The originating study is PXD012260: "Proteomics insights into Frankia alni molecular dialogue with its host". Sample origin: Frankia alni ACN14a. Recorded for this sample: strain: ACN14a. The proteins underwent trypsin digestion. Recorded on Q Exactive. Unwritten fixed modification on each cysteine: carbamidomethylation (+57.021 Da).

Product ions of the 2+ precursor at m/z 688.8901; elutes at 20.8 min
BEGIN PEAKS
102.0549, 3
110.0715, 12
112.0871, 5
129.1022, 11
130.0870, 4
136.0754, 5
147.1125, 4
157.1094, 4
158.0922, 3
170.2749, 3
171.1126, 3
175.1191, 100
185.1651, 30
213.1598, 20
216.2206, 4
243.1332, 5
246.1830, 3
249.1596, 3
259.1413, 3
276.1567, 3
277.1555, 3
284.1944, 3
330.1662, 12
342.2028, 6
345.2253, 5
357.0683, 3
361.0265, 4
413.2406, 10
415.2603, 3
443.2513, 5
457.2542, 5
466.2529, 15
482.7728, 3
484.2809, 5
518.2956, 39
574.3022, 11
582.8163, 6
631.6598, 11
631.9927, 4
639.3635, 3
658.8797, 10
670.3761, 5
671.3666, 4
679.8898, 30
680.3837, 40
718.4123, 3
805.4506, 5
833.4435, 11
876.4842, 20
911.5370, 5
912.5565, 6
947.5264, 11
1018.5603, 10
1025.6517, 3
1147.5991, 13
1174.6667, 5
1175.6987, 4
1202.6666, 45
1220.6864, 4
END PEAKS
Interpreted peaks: y1 175.1191, y4 466.2529, y9²⁺ 482.7728, y10²⁺ 518.2956, y11²⁺ 582.8163, y12²⁺ 639.3635, b2 213.1598, b3 342.2028, b4 413.2406, b5 484.2809, b9 911.5370, b12 1202.6666, y1-H2O 157.1094, y1-NH3 158.0922, y6-NH3 718.4123, y7-NH3 805.4506, y8-NH3 876.4842, y9-NH3 947.5264, y10-NH3 1018.5603, y11-NH3 1147.5991, y11-NH3²⁺ 574.3022, a2 185.1651, a12 1174.6667, prec-H2O²⁺ 679.8898, prec-NH3²⁺ 680.3837, internal IE 243.1332, imm E 102.0549, imm H 110.0715, imm R-NH3 112.0871
Best match: VIEAAASLRGPHR - very strong, 99%
Elemental formula: C59H101N21O17; Calculated mass: 1375.7684 Da; Precursor error: -2.0 ppm; Matched intensity: 75%; Bond coverage: 7 of 12; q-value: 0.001; Order taken from the database: A6-R9, G10-H12